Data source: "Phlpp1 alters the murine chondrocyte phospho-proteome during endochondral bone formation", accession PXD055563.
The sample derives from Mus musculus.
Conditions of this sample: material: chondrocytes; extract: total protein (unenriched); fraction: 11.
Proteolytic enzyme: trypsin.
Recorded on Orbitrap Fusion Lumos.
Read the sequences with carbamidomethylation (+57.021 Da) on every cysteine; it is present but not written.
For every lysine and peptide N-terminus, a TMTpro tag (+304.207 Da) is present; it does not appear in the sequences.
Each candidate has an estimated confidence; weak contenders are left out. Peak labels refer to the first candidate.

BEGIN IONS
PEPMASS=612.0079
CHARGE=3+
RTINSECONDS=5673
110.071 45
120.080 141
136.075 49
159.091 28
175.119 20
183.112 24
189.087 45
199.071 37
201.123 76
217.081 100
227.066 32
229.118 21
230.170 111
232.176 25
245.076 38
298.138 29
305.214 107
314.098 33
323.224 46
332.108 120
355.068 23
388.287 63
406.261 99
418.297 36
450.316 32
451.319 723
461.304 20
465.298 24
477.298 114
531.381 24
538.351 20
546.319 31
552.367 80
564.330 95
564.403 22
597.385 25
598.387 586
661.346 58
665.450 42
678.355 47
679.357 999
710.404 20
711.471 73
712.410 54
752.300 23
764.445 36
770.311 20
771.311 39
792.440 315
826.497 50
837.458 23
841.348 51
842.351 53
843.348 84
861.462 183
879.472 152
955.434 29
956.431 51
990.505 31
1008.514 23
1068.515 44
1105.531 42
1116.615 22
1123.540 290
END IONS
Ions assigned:
120.080: imm. F
183.112: internal LS-H2O
189.087: internal SE-CO
199.071: internal SE-H2O
201.123: internal LS
217.081: internal SE
227.066: internal ED-H2O
229.118: internal DL
245.076: internal ED
305.214: tag ion
314.098: internal SED-H2O
332.108: internal SED
406.261: b1
451.319: y1
477.298: b2
546.319: b3-H2O
564.330: b3
598.387: y2
661.346: b4-H2O
679.357: b4
711.471: y3
764.445: a5
792.440: b5
826.497: y4
861.462: b6-H2O
879.472: b6
990.505: b7-H2O
1008.514: b7
1105.531: b8-H2O
1123.540: b8
Peptide call: TASDLSEDLFK (high, 99%)
Calculated mass: 1833.0017 Da
Error: +0.1 ppm
Bonds covered: 10 of 10
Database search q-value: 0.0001
Taxon: Mus musculus
Order not fixed by the main ion series: none